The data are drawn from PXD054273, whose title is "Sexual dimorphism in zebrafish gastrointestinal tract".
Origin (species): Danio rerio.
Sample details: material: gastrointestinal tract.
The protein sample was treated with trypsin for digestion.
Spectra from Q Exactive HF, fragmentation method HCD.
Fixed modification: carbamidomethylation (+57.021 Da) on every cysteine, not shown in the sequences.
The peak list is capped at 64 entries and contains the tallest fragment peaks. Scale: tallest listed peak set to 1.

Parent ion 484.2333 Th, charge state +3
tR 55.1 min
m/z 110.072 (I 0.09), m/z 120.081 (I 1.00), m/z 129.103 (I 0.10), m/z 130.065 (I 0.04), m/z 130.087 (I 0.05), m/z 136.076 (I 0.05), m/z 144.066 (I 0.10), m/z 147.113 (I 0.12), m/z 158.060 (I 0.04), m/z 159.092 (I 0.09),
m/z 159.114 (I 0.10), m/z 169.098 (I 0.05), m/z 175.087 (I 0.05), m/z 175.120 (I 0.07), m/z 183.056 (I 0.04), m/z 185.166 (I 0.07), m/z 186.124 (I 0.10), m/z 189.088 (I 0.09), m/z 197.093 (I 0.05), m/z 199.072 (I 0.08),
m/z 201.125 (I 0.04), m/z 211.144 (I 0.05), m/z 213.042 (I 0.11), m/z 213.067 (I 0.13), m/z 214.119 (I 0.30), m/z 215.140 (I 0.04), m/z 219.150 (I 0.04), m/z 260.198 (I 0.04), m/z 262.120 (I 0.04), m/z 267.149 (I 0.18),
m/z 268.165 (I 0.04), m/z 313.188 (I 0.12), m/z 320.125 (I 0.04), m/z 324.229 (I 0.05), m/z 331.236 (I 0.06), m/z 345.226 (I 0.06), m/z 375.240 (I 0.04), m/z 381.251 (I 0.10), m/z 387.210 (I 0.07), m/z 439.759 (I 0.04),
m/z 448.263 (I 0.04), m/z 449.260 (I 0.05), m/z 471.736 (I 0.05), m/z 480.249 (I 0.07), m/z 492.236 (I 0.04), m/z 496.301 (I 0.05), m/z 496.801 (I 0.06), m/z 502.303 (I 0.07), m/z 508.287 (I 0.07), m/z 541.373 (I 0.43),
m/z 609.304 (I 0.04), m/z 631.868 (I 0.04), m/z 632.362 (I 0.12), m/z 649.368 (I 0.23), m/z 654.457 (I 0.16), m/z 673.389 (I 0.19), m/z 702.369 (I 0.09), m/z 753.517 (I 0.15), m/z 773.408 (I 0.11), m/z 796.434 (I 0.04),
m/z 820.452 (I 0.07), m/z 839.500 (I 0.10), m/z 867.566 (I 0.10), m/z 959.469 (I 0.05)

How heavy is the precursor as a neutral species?
The value is 1449.678 Da, the product of (m/z − 1.00728) and 3.

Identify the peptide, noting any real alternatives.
{"DTQFWAGHYGIR": "very strong"}

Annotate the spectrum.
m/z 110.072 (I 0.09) [Imm-H], m/z 120.081 (I 1.00) [Imm-F], m/z 129.103 (I 0.10) [?], m/z 130.065 (I 0.04) [?], m/z 130.087 (I 0.05) [?], m/z 136.076 (I 0.05) [Imm-Y], m/z 144.066 (I 0.10) [?], m/z 147.113 (I 0.12) [?], m/z 158.060 (I 0.04) [?], m/z 159.092 (I 0.09) [Imm-W],
m/z 159.114 (I 0.10) [?], m/z 169.098 (I 0.05) [?], m/z 175.087 (I 0.05) [?], m/z 175.120 (I 0.07) [y1], m/z 183.056 (I 0.04) [?], m/z 185.166 (I 0.07) [?], m/z 186.124 (I 0.10) [?], m/z 189.088 (I 0.09) [a2], m/z 197.093 (I 0.05) [?], m/z 199.072 (I 0.08) [b2-H2O],
m/z 201.125 (I 0.04) [?], m/z 211.144 (I 0.05) [?], m/z 213.042 (I 0.11) [?], m/z 213.067 (I 0.13) [?], m/z 214.119 (I 0.30) [?], m/z 215.140 (I 0.04) [?], m/z 219.150 (I 0.04) [?], m/z 260.198 (I 0.04) [?], m/z 262.120 (I 0.04) [?], m/z 267.149 (I 0.18) [?],
m/z 268.165 (I 0.04) [?], m/z 313.188 (I 0.12) [?], m/z 320.125 (I 0.04) [?], m/z 324.229 (I 0.05) [?], m/z 331.236 (I 0.06) [?], m/z 345.226 (I 0.06) [y3], m/z 375.240 (I 0.04) [?], m/z 381.251 (I 0.10) [?], m/z 387.210 (I 0.07) [y7 2+], m/z 439.759 (I 0.04) [?],
m/z 448.263 (I 0.04) [?], m/z 449.260 (I 0.05) [?], m/z 471.736 (I 0.05) [y8-NH3 2+], m/z 480.249 (I 0.07) [y8 2+], m/z 492.236 (I 0.04) [?], m/z 496.301 (I 0.05) [?], m/z 496.801 (I 0.06) [?], m/z 502.303 (I 0.07) [?], m/z 508.287 (I 0.07) [y4], m/z 541.373 (I 0.43) [?],
m/z 609.304 (I 0.04) [y10-NH3 2+], m/z 631.868 (I 0.04) [?], m/z 632.362 (I 0.12) [?], m/z 649.368 (I 0.23) [?], m/z 654.457 (I 0.16) [?], m/z 673.389 (I 0.19) [?], m/z 702.369 (I 0.09) [y6], m/z 753.517 (I 0.15) [?], m/z 773.408 (I 0.11) [y7], m/z 796.434 (I 0.04) [?],
m/z 820.452 (I 0.07) [?], m/z 839.500 (I 0.10) [?], m/z 867.566 (I 0.10) [?], m/z 959.469 (I 0.05) [?]

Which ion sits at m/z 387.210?
The peak at m/z 387.210 is the ion y7 2+, which here means the last 7 residues (AGHYGIR), charge 2+.